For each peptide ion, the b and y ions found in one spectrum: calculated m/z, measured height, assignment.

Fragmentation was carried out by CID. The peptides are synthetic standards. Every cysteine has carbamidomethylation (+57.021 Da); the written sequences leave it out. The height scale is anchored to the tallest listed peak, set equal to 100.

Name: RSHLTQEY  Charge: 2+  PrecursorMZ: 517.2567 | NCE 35
182.081, Intensität 5 = y1
244.140, Intensität 3 = b2
247.645, Intensität 5 = b4^2+
298.169, Intensität 2 = b5^2+
311.124, Intensität 3 = y2
362.198, Intensität 12 = b6^2+
381.199, Intensität 9 = b3
426.720, Intensität 100 = b7^2+
439.182, Intensität 4 = y3
494.283, Intensität 32 = b4
540.230, Intensität 6 = y4
595.331, Intensität 16 = b5
653.314, Intensität 2 = y5
723.390, Intensität 21 = b6
790.373, Intensität 2 = y6
852.432, Intensität 5 = b7

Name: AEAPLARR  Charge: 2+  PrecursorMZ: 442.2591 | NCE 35
175.119, Intensität 6 = y1
201.087, Intensität 7 = b2
272.124, Intensität 2 = b3
306.701, Intensität 16 = y5^2+
342.219, Intensität 100 = y6^2+
402.257, Intensität 2 = y3
406.741, Intensität 2 = y7^2+
515.341, Intensität 1 = y4
612.394, Intensität 3 = y5
709.399, Intensität 4 = b7

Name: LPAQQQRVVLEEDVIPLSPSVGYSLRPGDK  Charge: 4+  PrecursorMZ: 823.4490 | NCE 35
411.733, Intensität 2 = b7^2+
416.214, Intensität 3 = y4
454.905, Intensität 2 = y13^3+
461.267, Intensität 3 = b8^2+
496.762, Intensität 3 = y9^2+
510.801, Intensität 5 = b9^2+
524.951, Intensität 4 = y15^3+
567.343, Intensität 6 = b10^2+
631.864, Intensität 9 = b11^2+
638.338, Intensität 10 = y12^2+
666.357, Intensität 2 = b6
681.854, Intensität 9 = y13^2+
685.399, Intensität 2 = y6
696.386, Intensität 9 = b12^2+
738.396, Intensität 5 = y14^2+
753.899, Intensität 31 = b13^2+
757.734, Intensität 3 = y21^3+
772.431, Intensität 4 = y7
786.923, Intensität 100 = y15^2+
790.757, Intensität 5 = y22^3+
803.433, Intensität 31 = b14^2+
843.465, Intensität 21 = y16^2+
859.975, Intensität 15 = b15^2+
875.813, Intensität 2 = y24^3+
892.999, Intensität 12 = y17^2+
908.502, Intensität 4 = b16^2+
918.499, Intensität 3 = y25^3+
921.526, Intensität 3 = b8
935.495, Intensität 2 = y8
950.512, Intensität 14 = y18^2+
961.185, Intensität 3 = y26^3+
965.044, Intensität 2 = b17^2+
991.545, Intensität 1 = b27^3+
992.516, Intensität 5 = y9
1003.872, Intensität 2 = y27^3+
1008.560, Intensität 4 = b18^2+
1015.034, Intensität 13 = y19^2+
1020.595, Intensität 5 = b9
1027.551, Intensität 12 = y28^3+
1048.894, Intensität 1 = b29^3+
1059.902, Intensität 2 = y29^3+
1079.555, Intensität 9 = y20^2+
1091.584, Intensität 2 = y10
1133.679, Intensität 3 = b10
1136.097, Intensität 3 = y21^2+
1150.136, Intensität 2 = b21^2+
1178.616, Intensität 1 = y11
1262.722, Intensität 1 = b11
1275.669, Intensität 3 = y12

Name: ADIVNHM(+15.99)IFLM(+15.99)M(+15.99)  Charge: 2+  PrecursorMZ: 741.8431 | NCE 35
300.155, Intensität 3 = b3
313.089, Intensität 44 = y2
399.224, Intensität 3 = b4
426.173, Intensität 43 = y3
513.267, Intensität 2 = b5
529.260, Intensität 3 = b9^2+
542.735, Intensität 4 = y8^2+
573.241, Intensität 72 = y4
585.802, Intensität 5 = b10^2+
592.269, Intensität 8 = y9^2+
648.811, Intensität 7 = y10^2+
650.326, Intensität 12 = b6
659.320, Intensität 21 = b11^2+
686.325, Intensität 6 = y5
706.325, Intensität 4 = y11^2+
797.361, Intensität 7 = b7
833.361, Intensität 4 = y6
910.445, Intensität 100 = b8
970.419, Intensität 5 = y7
1057.514, Intensität 92 = b9
1084.462, Intensität 16 = y8
1170.598, Intensität 90 = b10
1183.531, Intensität 2 = y9
1317.633, Intensität 26 = b11

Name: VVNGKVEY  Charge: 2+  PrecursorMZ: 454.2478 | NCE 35
182.081, Intensität 13 = y1
199.144, Intensität 32 = b2
311.124, Intensität 1 = y2
313.187, Intensität 5 = b3
355.179, Intensität 3 = y6^2+
363.711, Intensität 4 = b7^2+
404.714, Intensität 3 = y7^2+
595.309, Intensität 10 = y5
597.372, Intensität 3 = b6
709.352, Intensität 100 = y6
726.414, Intensität 20 = b7
808.420, Intensität 3 = y7

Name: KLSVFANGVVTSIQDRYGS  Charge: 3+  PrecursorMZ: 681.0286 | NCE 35
242.186, Intensität 2 = b2
326.135, Intensität 8 = y3
329.218, Intensität 2 = b3
363.164, Intensität 3 = y6^2+
409.232, Intensität 2 = b8^2+
419.706, Intensität 4 = y7^2+
428.287, Intensität 5 = b4
458.766, Intensität 9 = b9^2+
463.222, Intensität 5 = y8^2+
482.236, Intensität 6 = y4
508.300, Intensität 6 = b10^2+
513.746, Intensität 8 = y9^2+
558.824, Intensität 6 = b11^2+
563.280, Intensität 16 = y10^2+
575.355, Intensität 8 = b5
597.263, Intensität 34 = y5
602.340, Intensität 14 = b12^2+
612.815, Intensität 7 = y11^2+
641.325, Intensität 25 = y12^2+
646.392, Intensität 45 = b6
658.882, Intensität 26 = b13^2+
698.347, Intensität 3 = y13^2+
722.912, Intensität 12 = b14^2+
725.321, Intensität 48 = y6
733.865, Intensität 2 = y14^2+
760.435, Intensität 4 = b7
780.425, Intensität 14 = b15^2+
807.400, Intensität 4 = y15^2+
817.457, Intensität 7 = b8
838.405, Intensität 12 = y7
856.934, Intensität 3 = y16^2+
858.476, Intensität 84 = b16^2+
900.450, Intensität 9 = y17^2+
916.525, Intensität 17 = b9
925.437, Intensität 14 = y8
940.007, Intensität 100 = b17^2+
956.992, Intensität 10 = y18^2+
968.518, Intensität 35 = b18^2+
1015.594, Intensität 13 = b10
1026.485, Intensität 9 = y9
1116.641, Intensität 5 = b11
1125.553, Intensität 4 = y10
1203.673, Intensität 2 = b12

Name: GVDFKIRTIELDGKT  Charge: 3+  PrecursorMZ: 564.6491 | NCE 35
272.124, Intensität 6 = b3
305.182, Intensität 12 = y3
408.740, Intensität 2 = b7^2+
419.193, Intensität 3 = b4
420.209, Intensität 2 = y4
459.264, Intensität 2 = b8^2+
515.806, Intensität 9 = b9^2+
516.788, Intensität 4 = y9^2+
533.293, Intensität 3 = y5
547.287, Intensität 5 = b5
573.330, Intensität 6 = y10^2+
580.327, Intensität 5 = b10^2+
637.377, Intensität 13 = y11^2+
660.372, Intensität 3 = b6
662.336, Intensität 4 = y6
694.383, Intensität 100 = b12^2+
710.912, Intensität 9 = y12^2+
722.893, Intensität 18 = b13^2+
768.425, Intensität 36 = y13^2+
786.941, Intensität 55 = b14^2+
1030.604, Intensität 1 = b9

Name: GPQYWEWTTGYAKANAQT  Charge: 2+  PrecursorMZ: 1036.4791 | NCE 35
433.204, Intensität 3 = y4
446.203, Intensität 9 = b4
462.233, Intensität 2 = y9^2+
504.241, Intensität 3 = y5
512.757, Intensität 4 = y10^2+
563.280, Intensität 1 = y11^2+
632.336, Intensität 38 = y6
703.373, Intensität 38 = y7
720.841, Intensität 3 = y13^2+
761.325, Intensität 31 = b6
784.862, Intensität 3 = b13^2+
813.881, Intensität 3 = y14^2+
820.381, Intensität 8 = b14^2+
866.437, Intensität 29 = y8
877.402, Intensität 10 = b15^2+
895.413, Intensität 16 = y15^2+
912.921, Intensität 29 = b16^2+
923.458, Intensität 63 = y9
947.405, Intensität 37 = b7
959.442, Intensität 31 = y16^2+
976.950, Intensität 100 = b17^2+
1007.968, Intensität 29 = y17^2+
1024.506, Intensität 26 = y10
1048.452, Intensität 13 = b8
1125.553, Intensität 53 = y11
1149.500, Intensität 24 = b9
1206.521, Intensität 12 = b10
1311.633, Intensität 54 = y12
1369.585, Intensität 20 = b11
1440.675, Intensität 67 = y13
1568.717, Intensität 19 = b13
1626.755, Intensität 22 = y14
1639.754, Intensität 18 = b14
1753.797, Intensität 18 = b15
1789.818, Intensität 8 = y15
1824.834, Intensität 33 = b16

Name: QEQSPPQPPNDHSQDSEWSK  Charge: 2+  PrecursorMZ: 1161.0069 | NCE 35
420.224, Intensität 6 = y3
549.267, Intensität 1 = y4
636.299, Intensität 30 = y5
667.305, Intensität 3 = b6
751.326, Intensität 4 = y6
763.829, Intensität 5 = y13^2+
795.363, Intensität 11 = b7
876.385, Intensität 3 = y15^2+
879.384, Intensität 2 = y7
892.416, Intensität 1 = b8
924.911, Intensität 89 = y16^2+
966.416, Intensität 9 = y8
968.427, Intensität 11 = y17^2+
989.469, Intensität 1 = b9
1032.456, Intensität 5 = y18^2+
1044.438, Intensität 2 = b18^2+
1087.954, Intensität 8 = b19^2+
1096.978, Intensität 6 = y19^2+
1103.512, Intensität 25 = b10
1218.539, Intensität 6 = b11
1332.545, Intensität 2 = y11
1355.597, Intensität 2 = b12
1429.598, Intensität 3 = y12
1526.651, Intensität 100 = y13
1685.715, Intensität 4 = b15
1751.762, Intensität 3 = y15
1848.815, Intensität 6 = y16

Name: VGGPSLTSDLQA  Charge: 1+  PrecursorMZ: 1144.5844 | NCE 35
446.225, Intensität 1 = y4
511.287, Intensität 6 = b6
612.335, Intensität 5 = b7
634.304, Intensität 7 = y6
699.367, Intensität 3 = b8
747.388, Intensität 5 = y7
814.394, Intensität 26 = b9
834.420, Intensität 2 = y8
927.478, Intensität 54 = b10
931.473, Intensität 15 = y9
988.495, Intensität 38 = y10
1045.516, Intensität 5 = y11
1055.537, Intensität 100 = b11

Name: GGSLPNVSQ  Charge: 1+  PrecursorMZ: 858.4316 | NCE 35
333.177, Intensität 1 = y3
526.262, Intensität 5 = b6
544.273, Intensität 100 = y5
625.330, Intensität 32 = b7
657.357, Intensität 7 = y6
712.362, Intensität 20 = b8
744.389, Intensität 2 = y7